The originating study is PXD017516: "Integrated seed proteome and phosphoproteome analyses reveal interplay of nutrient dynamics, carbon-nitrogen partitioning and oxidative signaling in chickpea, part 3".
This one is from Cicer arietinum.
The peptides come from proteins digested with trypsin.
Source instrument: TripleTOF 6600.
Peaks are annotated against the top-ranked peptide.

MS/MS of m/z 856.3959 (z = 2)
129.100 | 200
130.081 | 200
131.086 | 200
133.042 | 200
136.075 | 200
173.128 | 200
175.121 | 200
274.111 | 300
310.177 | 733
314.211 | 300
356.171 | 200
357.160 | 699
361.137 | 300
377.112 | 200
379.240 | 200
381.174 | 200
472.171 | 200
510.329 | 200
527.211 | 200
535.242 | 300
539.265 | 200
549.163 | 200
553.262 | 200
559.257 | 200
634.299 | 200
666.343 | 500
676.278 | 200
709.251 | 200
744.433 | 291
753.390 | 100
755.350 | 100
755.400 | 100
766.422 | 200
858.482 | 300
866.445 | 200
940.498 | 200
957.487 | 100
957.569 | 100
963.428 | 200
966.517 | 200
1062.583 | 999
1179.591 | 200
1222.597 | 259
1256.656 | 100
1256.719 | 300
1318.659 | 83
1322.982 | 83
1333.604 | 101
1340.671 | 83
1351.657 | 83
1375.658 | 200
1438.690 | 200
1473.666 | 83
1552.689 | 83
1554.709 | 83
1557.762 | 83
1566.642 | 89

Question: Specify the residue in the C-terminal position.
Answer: Lysine [K].

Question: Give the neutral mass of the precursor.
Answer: The calculation (m/z − 1.00728) × 2 returns 1710.777 Da.

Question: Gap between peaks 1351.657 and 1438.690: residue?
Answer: Measured gap 87.033 versus residue mass 87.032: a match to serine (S).

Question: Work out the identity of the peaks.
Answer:
y9	1062.58
y2	310.18
int(C(cam)PV)	357.16
y5	666.34
b4	361.14
imm C(cam)	133.04
imm Y	136.08
int(SEC(cam))	377.11
b5-H2O	472.17
int(PVTVL)	510.33
y4	553.26
y12	1438.69
y11	1351.66

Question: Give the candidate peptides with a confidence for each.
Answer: TGDSEC(cam)PVTVLQDYK
Estimated probability: 0.99

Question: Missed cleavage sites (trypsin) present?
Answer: The peptide contains none.

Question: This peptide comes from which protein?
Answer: Kunitz-type trypsin inhibitor-like 2 protein-like precursor (tpi2, Q9M3Z7), residues 63 to 77; it is shared, with other genes numbering 1.

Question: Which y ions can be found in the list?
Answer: y2, y4, y5, y9, y11 and y12.

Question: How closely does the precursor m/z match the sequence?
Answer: The deviation from the calculated m/z of 856.3958 is +0.1 ppm.